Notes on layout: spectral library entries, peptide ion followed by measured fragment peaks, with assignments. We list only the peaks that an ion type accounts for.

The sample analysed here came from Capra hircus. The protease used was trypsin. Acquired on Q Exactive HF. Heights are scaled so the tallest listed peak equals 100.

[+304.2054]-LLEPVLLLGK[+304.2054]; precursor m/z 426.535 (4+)
102.055 : 32.9 (Imm-E)
169.134 : 58.0 (internal-PV-CO)
197.128 : 50.2 (internal-PV)
243.134 : 7.2 (internal-LE)
305.208 : 22.4 (tag ion)
390.298 : 12.9 (a1)
418.292 : 100.0 (b1)
451.314 : 14.3 (y1)
503.381 : 4.3 (a2)
508.334 : 68.5 (y2)
531.376 : 34.9 (b2)
621.422 : 22.7 (y3)
632.422 : 5.7 (a3)
660.420 : 73.7 (b3)
734.501 : 6.1 (y4)
757.475 : 6.5 (b4)
828.542 : 7.4 (a5)
856.541 : 22.2 (b5)
Assignment confidence: 99%